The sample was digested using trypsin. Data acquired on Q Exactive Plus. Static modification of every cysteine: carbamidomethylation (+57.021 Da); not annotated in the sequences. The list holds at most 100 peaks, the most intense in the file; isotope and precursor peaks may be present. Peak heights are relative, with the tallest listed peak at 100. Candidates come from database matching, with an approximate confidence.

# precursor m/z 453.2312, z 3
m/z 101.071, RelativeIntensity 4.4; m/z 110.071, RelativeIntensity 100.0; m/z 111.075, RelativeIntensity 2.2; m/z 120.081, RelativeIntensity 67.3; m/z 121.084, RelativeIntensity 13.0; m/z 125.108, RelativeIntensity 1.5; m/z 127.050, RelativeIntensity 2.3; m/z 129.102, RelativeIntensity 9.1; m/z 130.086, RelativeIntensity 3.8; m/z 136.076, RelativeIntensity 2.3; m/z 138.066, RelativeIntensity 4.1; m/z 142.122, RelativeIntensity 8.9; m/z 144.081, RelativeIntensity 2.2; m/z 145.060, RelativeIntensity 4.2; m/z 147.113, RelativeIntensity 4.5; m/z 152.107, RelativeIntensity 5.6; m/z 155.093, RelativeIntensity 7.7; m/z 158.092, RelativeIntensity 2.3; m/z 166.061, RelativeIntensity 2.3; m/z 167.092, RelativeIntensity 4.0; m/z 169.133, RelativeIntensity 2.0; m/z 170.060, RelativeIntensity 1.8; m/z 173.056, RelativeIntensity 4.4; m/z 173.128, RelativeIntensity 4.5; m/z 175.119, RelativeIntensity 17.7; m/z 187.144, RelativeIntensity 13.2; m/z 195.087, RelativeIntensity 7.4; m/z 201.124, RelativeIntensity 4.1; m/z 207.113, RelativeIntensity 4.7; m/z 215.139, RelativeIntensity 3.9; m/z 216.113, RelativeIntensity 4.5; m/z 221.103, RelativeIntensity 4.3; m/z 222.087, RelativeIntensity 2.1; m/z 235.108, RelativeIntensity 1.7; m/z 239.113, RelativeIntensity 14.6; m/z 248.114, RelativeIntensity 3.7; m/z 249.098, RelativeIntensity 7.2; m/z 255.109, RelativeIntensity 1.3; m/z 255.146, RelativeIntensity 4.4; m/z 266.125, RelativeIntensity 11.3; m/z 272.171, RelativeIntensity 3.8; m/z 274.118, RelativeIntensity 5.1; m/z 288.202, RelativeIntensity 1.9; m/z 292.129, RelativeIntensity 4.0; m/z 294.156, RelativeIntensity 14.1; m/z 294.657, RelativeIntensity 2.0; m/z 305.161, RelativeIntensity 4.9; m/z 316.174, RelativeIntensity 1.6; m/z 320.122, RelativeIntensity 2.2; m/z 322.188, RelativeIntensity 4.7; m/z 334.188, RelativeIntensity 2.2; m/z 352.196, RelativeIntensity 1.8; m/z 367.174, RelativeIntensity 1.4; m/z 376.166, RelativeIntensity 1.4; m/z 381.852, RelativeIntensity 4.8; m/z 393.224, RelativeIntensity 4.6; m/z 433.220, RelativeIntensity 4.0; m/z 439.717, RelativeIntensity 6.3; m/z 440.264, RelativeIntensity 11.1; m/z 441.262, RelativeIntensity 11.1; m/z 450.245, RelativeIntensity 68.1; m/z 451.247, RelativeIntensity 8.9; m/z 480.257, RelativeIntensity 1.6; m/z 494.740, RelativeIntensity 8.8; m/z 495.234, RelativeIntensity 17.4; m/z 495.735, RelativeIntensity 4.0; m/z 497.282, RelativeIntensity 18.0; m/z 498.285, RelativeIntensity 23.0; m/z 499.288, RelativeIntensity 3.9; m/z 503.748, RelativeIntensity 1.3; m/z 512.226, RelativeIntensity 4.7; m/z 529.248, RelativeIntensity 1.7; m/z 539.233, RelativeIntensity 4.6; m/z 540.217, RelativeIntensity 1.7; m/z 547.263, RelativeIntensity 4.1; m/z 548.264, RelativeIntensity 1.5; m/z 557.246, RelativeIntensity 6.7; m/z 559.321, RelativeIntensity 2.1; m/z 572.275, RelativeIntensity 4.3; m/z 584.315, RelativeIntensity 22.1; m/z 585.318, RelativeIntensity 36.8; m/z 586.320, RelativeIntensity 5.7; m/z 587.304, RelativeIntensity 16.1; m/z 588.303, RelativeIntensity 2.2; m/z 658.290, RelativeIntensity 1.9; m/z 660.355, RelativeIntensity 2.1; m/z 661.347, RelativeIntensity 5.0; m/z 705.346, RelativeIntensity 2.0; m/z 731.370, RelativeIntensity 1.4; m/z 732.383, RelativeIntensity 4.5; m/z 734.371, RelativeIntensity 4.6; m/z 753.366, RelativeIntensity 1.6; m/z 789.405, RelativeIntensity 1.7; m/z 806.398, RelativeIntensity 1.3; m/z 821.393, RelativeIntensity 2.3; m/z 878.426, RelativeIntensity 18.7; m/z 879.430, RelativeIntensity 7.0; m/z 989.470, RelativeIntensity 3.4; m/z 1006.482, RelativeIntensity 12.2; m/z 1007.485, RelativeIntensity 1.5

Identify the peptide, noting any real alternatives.
LTHQGSFHGAFR
Reliability: 99%

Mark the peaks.
101.071 (imm. Q); 110.071 (imm. H); 111.075 (imm. H isotope); 120.081 (imm. F); 121.084 (imm. F isotope); 127.050 (int. GS-H2O); 145.060 (int. GS); 158.092 (y1-NH3); 167.092 (int. HG-CO); 175.119 (y1); 187.144 (a2); 195.087 (int. HG); 207.113 (int. SF-CO); 215.139 (b2); 221.103 (int. TH-H2O); 235.108 (int. SF); 239.113 (int. TH); 266.125 (int. HQ); 274.118 (int. GSF-H2O); 292.129 (int. GSF); 294.156 (y5^2); 294.657 (y5^2 isotope); 305.161 (y2-NH3); 322.188 (y2); 334.188 (b3-H2O); 352.196 (b3); 367.174 (int. THQ); 381.852 (y10^3); 393.224 (y3); 433.220 (y4-NH3); 439.717 (y8^2); 450.245 (y4); 451.247 (y4 isotope); 480.257 (b4); 494.740 (y9-H2O^2); 495.234 (y9-NH3^2); 495.735 (y9-NH3^2 isotope); 503.748 (y9^2); 572.275 (y10^2); 587.304 (y5); 588.303 (y5 isotope); 734.371 (y6); 753.366 (b7-H2O); 878.426 (y8); 879.430 (y8 isotope); 1006.482 (y9); 1007.485 (y9 isotope)